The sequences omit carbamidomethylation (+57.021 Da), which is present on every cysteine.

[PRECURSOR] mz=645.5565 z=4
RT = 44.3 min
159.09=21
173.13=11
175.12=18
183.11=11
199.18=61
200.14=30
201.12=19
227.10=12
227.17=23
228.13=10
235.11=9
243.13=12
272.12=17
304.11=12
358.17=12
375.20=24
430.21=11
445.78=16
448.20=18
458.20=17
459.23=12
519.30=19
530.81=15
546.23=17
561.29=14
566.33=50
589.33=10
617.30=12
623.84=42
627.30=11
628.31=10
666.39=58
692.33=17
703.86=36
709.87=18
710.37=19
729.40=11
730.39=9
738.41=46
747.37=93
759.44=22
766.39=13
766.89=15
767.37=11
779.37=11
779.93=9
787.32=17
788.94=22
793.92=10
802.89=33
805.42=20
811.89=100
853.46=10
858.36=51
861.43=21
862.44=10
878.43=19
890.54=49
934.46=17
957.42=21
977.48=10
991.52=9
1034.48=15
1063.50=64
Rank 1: NIFHDCAVESCDASLLLDSTRR
Conf.: confident
Modified residues: only the fixed ones
Explained intensity: 47%
Bond coverage: 13 of 21
Residues whose order the peaks leave open: N1-I2, D5-C6, S14-D18, S19-R21
Peak labels: 173.13: internal SL-CO, 175.12: y1, 183.11: internal SL-H2O, 200.14: a2, 201.12: internal SL, 228.13: b2, 304.11: internal DST, 358.17: b3-NH3, 375.20: b3, 519.30: y4, 530.81: y9^2, 566.33: y10^2, 617.30: y5-NH3, 623.84: y11^2, 703.86: y12^2, 729.40: y6-H2O, 747.37: y13^2, 787.32: b6, 802.89: y14-H2O^2, 811.89: y14^2, 858.36: b7, 861.43: y15^2, 957.42: b8, 1034.48: y18^2
Probably mixed in: LIEEIMIGEDK (2+, m/z 645.34): 227.17: b2, 448.20: y4, 561.29: y5, 692.33: y6, 934.46: y8, 1063.50: y9

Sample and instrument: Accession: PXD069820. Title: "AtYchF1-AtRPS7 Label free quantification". The biological material was derived from Arabidopsis thaliana. Total protein from 11-day-old whole seedlings, chloroform-methanol precipitation, urea lysis, DTT/iodoacetamide, overnight tryptic digestion, C18 desalting; label-free LC-MS/MS on an Orbitrap Fusion Lumos. The sample: material: whole seedlings; time: 11 days old. The protease here was trypsin. Run on Orbitrap Fusion Lumos, fragmented with HCD.